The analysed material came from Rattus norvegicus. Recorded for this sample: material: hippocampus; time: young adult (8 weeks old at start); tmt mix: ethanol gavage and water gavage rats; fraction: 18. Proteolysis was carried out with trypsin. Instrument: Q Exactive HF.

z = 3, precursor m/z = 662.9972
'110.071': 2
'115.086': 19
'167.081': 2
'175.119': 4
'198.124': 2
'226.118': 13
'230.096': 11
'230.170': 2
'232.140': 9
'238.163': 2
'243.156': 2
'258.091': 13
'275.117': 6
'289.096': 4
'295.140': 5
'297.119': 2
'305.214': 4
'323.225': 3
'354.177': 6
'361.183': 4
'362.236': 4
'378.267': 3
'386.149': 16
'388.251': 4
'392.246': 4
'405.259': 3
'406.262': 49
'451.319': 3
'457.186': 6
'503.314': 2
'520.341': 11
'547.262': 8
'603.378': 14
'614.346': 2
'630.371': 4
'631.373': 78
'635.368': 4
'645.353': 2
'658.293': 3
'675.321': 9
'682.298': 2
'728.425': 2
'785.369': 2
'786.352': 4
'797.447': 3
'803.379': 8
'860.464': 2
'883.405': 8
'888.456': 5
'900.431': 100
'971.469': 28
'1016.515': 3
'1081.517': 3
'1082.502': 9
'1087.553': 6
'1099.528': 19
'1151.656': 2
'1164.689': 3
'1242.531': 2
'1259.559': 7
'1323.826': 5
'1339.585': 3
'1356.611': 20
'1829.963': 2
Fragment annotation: y1 175.119 | int. PQ-28 198.124 | int. PQ 226.118 | int. PC[Carbamidomethyl]-28 230.096 | y2 232.140 | int. PC[Carbamidomethyl] 258.091 | int. C[Carbamidomethyl]Q 289.096 | whole tag 305.214 | int. PQQ 354.177 | y3 361.183 | a1 378.267 | int. QPC[Carbamidomethyl] 386.149 | b1 406.262 | int. PC[Carbamidomethyl]QA 457.186 | b2 503.314 | y4 547.262 | a3 603.378 | b3-17 614.346 | b3 631.373 | y5-17 658.293 | y5 675.321 | int. PQPC[Carbamidomethyl]QA 682.298 | b4 728.425 | y6-18 785.369 | y6-17 786.352 | y6 803.379 | a5 860.464 | y7-17 883.405 | b5 888.456 | y7 900.431 | y8 971.469 | b6 1016.515 | y9-18 1081.517 | y9-17 1082.502 | b7 1087.553 | y9 1099.528 | y10-17 1242.531 | y10 1259.559 | y11-17 1339.585 | y11 1356.611
Assignment: [TMTpro]-TPQPC[Carbamidomethyl]QAPQQWEGR - high
Modified residues: a TMTpro tag on the N-terminus and carbamidomethylation on C5
Molecular formula: C79[13C]7H132N24[15N]2O26S
Calculated monoisotopic mass: 1985.9702 Da
Precursor error: -0.2 ppm
Explained intensity: 83%
Bond coverage: 13 of 13
Source protein: Mammalian ependymin-related protein 1 (Epdr1, Q5XII0)
Taxon: Rattus norvegicus
Specificity: one end was not made by the enzyme
Order not fixed by the main ion series: none